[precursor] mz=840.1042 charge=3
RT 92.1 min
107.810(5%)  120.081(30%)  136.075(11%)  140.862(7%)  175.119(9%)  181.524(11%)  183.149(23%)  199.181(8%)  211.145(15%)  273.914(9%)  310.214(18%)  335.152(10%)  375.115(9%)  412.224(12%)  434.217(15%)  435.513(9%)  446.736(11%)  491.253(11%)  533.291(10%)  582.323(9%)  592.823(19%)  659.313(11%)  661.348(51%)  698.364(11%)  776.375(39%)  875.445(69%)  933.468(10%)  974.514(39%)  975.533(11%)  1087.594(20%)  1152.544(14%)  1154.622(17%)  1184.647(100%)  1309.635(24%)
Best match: GPTGVVAATSSASTFPLVVDGAVVC[+57.0215]R
Reliability: very strong, 99%
Mods: carbamidomethylation on C25 | Source protein: DNA-directed RNA polymerase subunit beta (POLR1B, S8F8D7) | Location: 634-659 | Organism: Toxoplasma gondii | Measured neutral mass: 2517.291 Da
Explained peaks: y11 = 1184.647 | y8 = 875.445 | y6 = 661.348 | y9 = 974.514 | y7 = 776.375 | imm(F) = 120.081 | internal PL-CO = 183.149 | y10 = 1087.594 | y11^2 = 592.823 | internal PLV = 310.214 | internal PL = 211.145 | y3 = 434.217 | b5 = 412.224 | y18^2 = 933.468 | y4 = 533.291 | y2 = 335.152 | b7 = 582.323 | y1 = 175.119

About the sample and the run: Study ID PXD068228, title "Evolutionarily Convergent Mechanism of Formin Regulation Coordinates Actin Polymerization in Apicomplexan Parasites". Derived from Toxoplasma gondii ME49. Bead-bound proteins boiled in reducing buffer, partly separated on 12% Bis-Tris gel, Coomassie-stained, excised, reduced, alkylated, trypsin-digested in gel; 2 h C18 nanoLC on Orbitrap Eclipse, data-dependent HCD MS2. Experimental condition: strain: ME49; extract: in-gel tryptic digest. Cleavage enzyme: trypsin. Instrument for these spectra: Orbitrap Eclipse.